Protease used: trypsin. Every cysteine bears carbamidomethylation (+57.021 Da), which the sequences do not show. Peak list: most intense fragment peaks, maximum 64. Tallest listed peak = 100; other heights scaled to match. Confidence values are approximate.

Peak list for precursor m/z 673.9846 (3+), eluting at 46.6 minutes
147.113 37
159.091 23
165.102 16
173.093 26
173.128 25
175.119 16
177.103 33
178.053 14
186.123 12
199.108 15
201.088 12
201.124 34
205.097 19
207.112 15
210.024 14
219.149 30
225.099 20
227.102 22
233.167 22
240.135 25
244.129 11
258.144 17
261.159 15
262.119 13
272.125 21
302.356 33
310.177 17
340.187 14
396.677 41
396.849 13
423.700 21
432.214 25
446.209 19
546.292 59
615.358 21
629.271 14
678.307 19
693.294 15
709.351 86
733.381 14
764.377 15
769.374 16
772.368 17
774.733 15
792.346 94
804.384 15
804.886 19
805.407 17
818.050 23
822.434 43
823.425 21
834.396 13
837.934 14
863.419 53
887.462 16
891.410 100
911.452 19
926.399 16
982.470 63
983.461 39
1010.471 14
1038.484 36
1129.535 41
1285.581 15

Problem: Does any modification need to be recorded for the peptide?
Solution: No, nothing to report.

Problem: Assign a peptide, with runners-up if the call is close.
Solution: CDRVFNVFCLYGNVEK (99%)

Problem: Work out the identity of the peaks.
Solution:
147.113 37 y1
159.091 23 none
165.102 16 none
173.093 26 none
173.128 25 none
175.119 16 none
177.103 33 none
178.053 14 none
186.123 12 none
199.108 15 none
201.088 12 none
201.124 34 none
205.097 19 none
207.112 15 none
210.024 14 none
219.149 30 none
225.099 20 none
227.102 22 none
233.167 22 none
240.135 25 none
244.129 11 none
258.144 17 y2-H2O
261.159 15 none
262.119 13 internal FN
272.125 21 none
302.356 33 none
310.177 17 none
340.187 14 none
396.677 41 b6++
396.849 13 none
423.700 21 none
432.214 25 none
446.209 19 b7++
546.292 59 y5
615.358 21 none
629.271 14 none
678.307 19 b5
693.294 15 none
709.351 86 y6
733.381 14 none
764.377 15 none
769.374 16 none
772.368 17 none
774.733 15 none
792.346 94 b6
804.384 15 none
804.886 19 none
805.407 17 y7-NH3
818.050 23 none
822.434 43 y7
823.425 21 none
834.396 13 none
837.934 14 none
863.419 53 a7
887.462 16 none
891.410 100 b7
911.452 19 none
926.399 16 none
982.470 63 y8
983.461 39 none
1010.471 14 precursor++
1038.484 36 b8
1129.535 41 y9
1285.581 15 none

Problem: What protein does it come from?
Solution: Heterogeneous nuclear ribonucleoprotein L (HNRNPL, P14866), residues 396 to 411.